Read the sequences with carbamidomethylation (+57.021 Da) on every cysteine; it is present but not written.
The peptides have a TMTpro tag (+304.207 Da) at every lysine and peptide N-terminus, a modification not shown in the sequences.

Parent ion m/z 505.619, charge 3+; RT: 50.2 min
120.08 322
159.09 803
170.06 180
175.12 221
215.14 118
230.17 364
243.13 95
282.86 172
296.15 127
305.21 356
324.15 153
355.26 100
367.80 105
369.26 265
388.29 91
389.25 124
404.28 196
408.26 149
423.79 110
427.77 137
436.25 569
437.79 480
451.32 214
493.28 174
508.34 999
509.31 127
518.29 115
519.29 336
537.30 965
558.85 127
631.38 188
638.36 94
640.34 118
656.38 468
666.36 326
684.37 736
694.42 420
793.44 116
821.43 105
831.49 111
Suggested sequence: MTFHWGK
ID confidence: near certain
Lower-ranked matches: none
Intensity explained: 66%
Bond coverage: 6 of 6
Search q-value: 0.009
Protein match: Receptor-type tyrosine-protein phosphatase zeta (Ptprz1, Q62656)
Observed mass: 1513.835 Da
Annotation:
120.08 322 imm(F)
159.09 803 imm(W)
170.06 180 ?
175.12 221 ?
215.14 118 ?
230.17 364 ?
243.13 95 ?
282.86 172 ?
296.15 127 int HW-CO
305.21 356 tag ion
324.15 153 int HW
355.26 100 ?
367.80 105 ?
369.26 265 ?
388.29 91 ?
389.25 124 ?
404.28 196 ?
408.26 149 a1
423.79 110 ?
427.77 137 ?
436.25 569 b1
437.79 480 ?
451.32 214 y1
493.28 174 ?
508.34 999 y2
509.31 127 a2
518.29 115 ?
519.29 336 b2-H2O
537.30 965 b2
558.85 127 ?
631.38 188 ?
638.36 94 ?
640.34 118 ?
656.38 468 a3
666.36 326 b3-H2O
684.37 736 b3
694.42 420 y3
793.44 116 a4
821.43 105 b4
831.49 111 ?

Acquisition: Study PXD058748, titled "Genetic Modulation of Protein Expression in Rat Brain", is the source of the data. The sample was sourced from Rattus norvegicus. Conditions of this sample: material: whole brain. Digestion enzyme: trypsin. The spectra come from Orbitrap Fusion, and fragmentation was by HCD.